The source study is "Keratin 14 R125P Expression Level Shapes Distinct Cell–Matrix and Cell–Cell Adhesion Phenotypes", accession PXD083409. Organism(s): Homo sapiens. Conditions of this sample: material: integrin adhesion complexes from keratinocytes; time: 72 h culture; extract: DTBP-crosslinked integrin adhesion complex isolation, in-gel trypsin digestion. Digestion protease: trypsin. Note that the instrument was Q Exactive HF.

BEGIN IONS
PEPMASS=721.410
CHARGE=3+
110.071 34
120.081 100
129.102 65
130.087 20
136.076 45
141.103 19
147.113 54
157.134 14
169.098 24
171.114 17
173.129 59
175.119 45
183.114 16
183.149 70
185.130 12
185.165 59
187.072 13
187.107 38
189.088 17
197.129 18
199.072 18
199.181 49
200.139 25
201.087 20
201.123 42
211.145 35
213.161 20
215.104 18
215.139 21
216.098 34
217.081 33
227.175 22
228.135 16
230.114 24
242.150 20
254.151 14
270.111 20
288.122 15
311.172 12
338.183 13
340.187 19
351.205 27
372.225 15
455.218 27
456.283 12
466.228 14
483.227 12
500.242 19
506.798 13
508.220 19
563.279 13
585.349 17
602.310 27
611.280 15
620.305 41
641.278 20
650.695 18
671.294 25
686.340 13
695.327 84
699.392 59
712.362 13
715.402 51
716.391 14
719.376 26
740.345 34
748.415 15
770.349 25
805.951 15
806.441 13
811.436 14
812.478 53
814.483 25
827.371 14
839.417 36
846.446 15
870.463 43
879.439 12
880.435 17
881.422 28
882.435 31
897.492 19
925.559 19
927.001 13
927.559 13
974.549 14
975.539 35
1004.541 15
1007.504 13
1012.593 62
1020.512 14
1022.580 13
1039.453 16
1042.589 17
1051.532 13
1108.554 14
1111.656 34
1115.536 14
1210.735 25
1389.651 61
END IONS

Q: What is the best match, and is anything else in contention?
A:
* IVPLEN[+0.9840]GEVVVSLINGRPGAK (90%)

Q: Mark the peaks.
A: 129.102 is y_1-H2O | 130.087 is y_1-NH3 | 147.113 is y_1 | 185.165 is a_2 | 200.139 is y_2-H2O | 201.123 is y_2-NH3 | 213.161 is b_2 | 340.187 is int PLE | 372.225 is y_4 | 455.218 is int PLEN[+0.9840] | 506.798 is y_10++ | 585.349 is y_6 | 641.278 is int PLEN[+0.9840]GE | 650.695 is y_19+++ | 699.392 is y_7 | 715.402 is prec-H2O+++ | 805.951 is y_16++ | 812.478 is y_8 | 870.463 is y_17++ | 925.559 is y_9 | 927.001 is y_18++ | 975.539 is y_19++ | 1012.593 is y_10 | 1111.656 is y_11 | 1210.735 is y_12